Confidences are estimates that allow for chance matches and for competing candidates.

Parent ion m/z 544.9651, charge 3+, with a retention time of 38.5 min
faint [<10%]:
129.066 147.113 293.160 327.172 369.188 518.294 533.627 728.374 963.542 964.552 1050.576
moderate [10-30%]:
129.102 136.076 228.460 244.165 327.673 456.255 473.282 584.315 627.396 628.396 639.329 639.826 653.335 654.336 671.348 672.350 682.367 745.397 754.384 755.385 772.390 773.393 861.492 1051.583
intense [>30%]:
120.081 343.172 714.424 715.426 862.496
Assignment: RADLQSTFSGGRIPK
Estimated confidence: 0.99
Molecular formula: C70H117N23O22
Calculated monoisotopic mass: 1631.8744 Da
Precursor error: -0.5 ppm
Matched intensity: 49%
Backbone bonds with an ion: 9 of 14
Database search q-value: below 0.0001
Species: Homo sapiens
Labelled peaks: {"immonium F": 120.081, "y1-H2O": 129.102, "y1": 147.113, "y2": 244.165, "b6-H2O²⁺": 327.172, "b3": 343.172, "b4": 456.255, "b5": 584.315, "y6": 627.396, "b6-H2O": 653.335, "b6": 671.348, "y7": 714.424, "b7-H2O": 754.384, "b7": 772.390, "y8": 861.492}

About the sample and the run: Species of origin: Homo sapiens. Sample conditions: strain: HEK-293T; material: nuclear extract; extract: mNeonGreen-Trap immunoprecipitation. Proteins were digested with trypsin. How were the spectra acquired? On Orbitrap Exploris 480, using HCD.